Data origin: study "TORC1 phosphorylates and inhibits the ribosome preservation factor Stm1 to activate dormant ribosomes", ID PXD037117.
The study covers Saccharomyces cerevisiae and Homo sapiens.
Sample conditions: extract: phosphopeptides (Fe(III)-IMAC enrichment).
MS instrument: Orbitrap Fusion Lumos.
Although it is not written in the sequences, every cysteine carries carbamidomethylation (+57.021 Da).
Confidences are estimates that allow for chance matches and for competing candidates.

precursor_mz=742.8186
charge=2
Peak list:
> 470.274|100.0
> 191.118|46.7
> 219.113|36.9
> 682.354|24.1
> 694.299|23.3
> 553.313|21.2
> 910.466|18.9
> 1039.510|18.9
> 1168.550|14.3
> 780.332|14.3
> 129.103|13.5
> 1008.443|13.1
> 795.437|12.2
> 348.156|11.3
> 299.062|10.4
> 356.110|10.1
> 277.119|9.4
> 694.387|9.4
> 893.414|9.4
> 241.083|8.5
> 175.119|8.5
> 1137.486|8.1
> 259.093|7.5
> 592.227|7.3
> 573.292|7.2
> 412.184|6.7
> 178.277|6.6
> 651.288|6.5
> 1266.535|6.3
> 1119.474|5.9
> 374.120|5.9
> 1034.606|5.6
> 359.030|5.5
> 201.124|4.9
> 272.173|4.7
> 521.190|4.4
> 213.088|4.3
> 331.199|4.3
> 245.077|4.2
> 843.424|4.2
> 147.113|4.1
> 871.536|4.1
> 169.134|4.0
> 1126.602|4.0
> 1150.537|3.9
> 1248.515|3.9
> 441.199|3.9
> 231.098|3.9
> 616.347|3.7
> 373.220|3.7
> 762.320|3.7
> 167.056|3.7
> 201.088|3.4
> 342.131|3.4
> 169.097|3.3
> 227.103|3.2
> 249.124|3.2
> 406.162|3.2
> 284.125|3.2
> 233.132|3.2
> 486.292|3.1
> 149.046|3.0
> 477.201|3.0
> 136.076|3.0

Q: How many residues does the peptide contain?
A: A total of 12 residues.

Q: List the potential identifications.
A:
#1 AFEEDIET(+79.97)PPTR [almost certain]

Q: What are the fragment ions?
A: 175.12 is y1, 373.22 is y3, 470.27 is y4, 651.29 is y5, 780.33 is y6, 893.41 is y7, 1008.44 is y8, 1137.49 is y9, 1266.54 is y10, 219.11 is b2, 348.16 is b3, 477.20 is b4, 592.23 is b5, 553.31 is y5-98, 682.35 is y6-98, 762.32 is y6-18, 795.44 is y7-98, 910.47 is y8-98, 1039.51 is y9-98, 1119.47 is y9-18, 1168.55 is y10-98, 1248.52 is y10-18, 191.12 is a2, 231.10 is int EE-28, 241.08 is int EE-18, 245.08 is int ED, 249.12 is int FE-28, 259.09 is int EE, 277.12 is int FE, 356.11 is int EED-18, 374.12 is int EED, 406.16 is int FEE, 521.19 is int FEED

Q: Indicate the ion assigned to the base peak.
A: m/z 470.274 is y4: the last 4 residues (PPTR), charge 1+.

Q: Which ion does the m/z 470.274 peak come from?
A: The ion y4 gives the peak at m/z 470.274; it corresponds to the last 4 residues (PPTR), charge 1+.

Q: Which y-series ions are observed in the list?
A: y1, y3, y4, y5, y6, y7, y8, y9 and y10.